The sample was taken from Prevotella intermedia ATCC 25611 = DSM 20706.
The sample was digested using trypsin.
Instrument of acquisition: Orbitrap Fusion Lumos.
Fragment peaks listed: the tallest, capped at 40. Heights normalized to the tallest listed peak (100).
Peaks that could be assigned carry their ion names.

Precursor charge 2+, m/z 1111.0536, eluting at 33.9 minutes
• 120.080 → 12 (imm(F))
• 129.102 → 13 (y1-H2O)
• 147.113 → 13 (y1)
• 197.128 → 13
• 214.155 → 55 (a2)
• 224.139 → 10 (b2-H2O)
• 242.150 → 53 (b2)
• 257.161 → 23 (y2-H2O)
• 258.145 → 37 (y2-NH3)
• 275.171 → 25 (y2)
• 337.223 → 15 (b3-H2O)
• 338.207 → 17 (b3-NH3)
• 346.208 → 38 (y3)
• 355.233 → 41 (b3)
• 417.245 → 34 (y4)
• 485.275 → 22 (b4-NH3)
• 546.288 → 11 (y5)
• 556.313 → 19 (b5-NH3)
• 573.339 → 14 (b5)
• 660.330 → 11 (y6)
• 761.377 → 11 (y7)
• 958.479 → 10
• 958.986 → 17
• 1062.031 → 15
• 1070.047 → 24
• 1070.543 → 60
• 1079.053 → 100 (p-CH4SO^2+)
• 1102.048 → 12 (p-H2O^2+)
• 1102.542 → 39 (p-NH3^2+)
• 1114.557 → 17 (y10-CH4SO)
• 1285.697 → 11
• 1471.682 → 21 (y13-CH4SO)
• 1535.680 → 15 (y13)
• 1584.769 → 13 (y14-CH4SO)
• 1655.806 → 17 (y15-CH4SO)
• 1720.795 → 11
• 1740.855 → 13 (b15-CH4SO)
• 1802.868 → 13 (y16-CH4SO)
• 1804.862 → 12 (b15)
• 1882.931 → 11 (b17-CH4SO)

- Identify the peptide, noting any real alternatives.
  QILFALNQDRNM(+15.99)TNEAAQK (confidence 0.99)

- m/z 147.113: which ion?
  Identity of m/z 147.113: y1 - the last residue (K), charge 1+.

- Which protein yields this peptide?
  Na(+)-translocating NADH-quinone reductase subunit C (nqrC, A0A2D3NA68), residues 46 to 64.